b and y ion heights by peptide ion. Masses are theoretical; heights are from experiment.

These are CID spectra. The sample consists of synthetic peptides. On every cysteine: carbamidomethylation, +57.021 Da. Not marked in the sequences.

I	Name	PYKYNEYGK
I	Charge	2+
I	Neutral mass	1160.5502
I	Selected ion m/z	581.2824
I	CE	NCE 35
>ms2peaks
    picco 204.134: 4 <y(2)>
    picco 261.123: 26 <b(2)>
    picco 276.644: 2 <b(4)^2>
    picco 367.198: 31 <y(3)>
    picco 387.177: 2 <y(6)^2>
    picco 389.218: 13 <b(3)>
    picco 451.224: 26 <y(7)^2>
    picco 479.719: 2 <b(7)^2>
    picco 496.240: 7 <y(4)>
    picco 508.230: 4 <b(8)^2>
    picco 532.756: 43 <y(8)^2>
    picco 552.282: 19 <b(4)>
    picco 610.283: 22 <y(5)>
    picco 666.325: 3 <b(5)>
    picco 773.346: 98 <y(6)>
    picco 795.367: 30 <b(6)>
    picco 901.441: 100 <y(7)>
    picco 958.430: 13 <b(7)>
    picco 1015.452: 11 <b(8)>
    picco 1064.505: 18 <y(8)>
END

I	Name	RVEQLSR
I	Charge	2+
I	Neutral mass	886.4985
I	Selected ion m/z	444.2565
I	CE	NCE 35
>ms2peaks
    picco 175.119: 62 <y(1)>
    picco 256.177: 10 <b(2)>
    picco 357.201: 24 <b(6)^2>
    picco 366.206: 76 <y(6)^2>
    picco 375.235: 10 <y(3)>
    picco 385.219: 86 <b(3)>
    picco 503.294: 86 <y(4)>
    picco 513.278: 48 <b(4)>
    picco 626.362: 81 <b(5)>
    picco 632.336: 38 <y(5)>
    picco 713.394: 100 <b(6)>
    picco 731.405: 76 <y(6)>
END

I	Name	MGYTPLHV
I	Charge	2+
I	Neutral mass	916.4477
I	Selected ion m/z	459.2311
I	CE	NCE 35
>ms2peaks
    picco 189.069: 26 <b(2)>
    picco 233.145: 2 <y(4)^2>
    picco 255.145: 18 <y(2)>
    picco 352.133: 49 <b(3)>
    picco 365.200: 12 <y(6)^2>
    picco 368.229: 3 <y(3)>
    picco 393.711: 1 <y(7)^2>
    picco 400.692: 30 <b(7)^2>
    picco 453.180: 6 <b(4)>
    picco 465.282: 60 <y(4)>
    picco 566.330: 82 <y(5)>
    picco 663.317: 3 <b(6)>
    picco 729.393: 56 <y(6)>
    picco 786.414: 100 <y(7)>
    picco 800.376: 3 <b(7)>
END

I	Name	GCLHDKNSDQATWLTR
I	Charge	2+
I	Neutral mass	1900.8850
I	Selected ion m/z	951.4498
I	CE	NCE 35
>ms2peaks
    picco 331.143: 1 <b(3)>
    picco 389.251: 8 <y(3)>
    picco 468.202: 16 <b(4)>
    picco 575.330: 18 <y(4)>
    picco 583.229: 47 <b(5)>
    picco 660.339: 3 <y(11)^2>
    picco 664.288: 1 <b(12)^2>
    picco 676.378: 20 <y(5)>
    picco 711.324: 24 <b(6)>
    picco 717.852: 16 <y(12)^2>
    picco 747.415: 20 <y(6)>
    picco 786.382: 54 <y(13)^2>
    picco 813.870: 2 <b(14)^2>
    picco 825.367: 11 <b(7)>
    picco 842.924: 29 <y(14)^2>
    picco 864.394: 2 <b(15)^2>
    picco 875.473: 100 <y(7)>
    picco 912.399: 7 <b(8)>
    picco 922.939: 3 <y(15)^2>
    picco 990.500: 15 <y(8)>
    picco 1027.426: 70 <b(9)>
    picco 1077.532: 41 <y(9)>
    picco 1155.485: 8 <b(10)>
    picco 1191.575: 72 <y(10)>
    picco 1226.522: 11 <b(11)>
    picco 1319.670: 67 <y(11)>
    picco 1327.570: 8 <b(12)>
    picco 1434.697: 43 <y(12)>
    picco 1513.649: 11 <b(13)>
    picco 1571.756: 10 <y(13)>
    picco 1626.733: 5 <b(14)>
    picco 1684.840: 1 <y(14)>
    picco 1727.781: 6 <b(15)>
END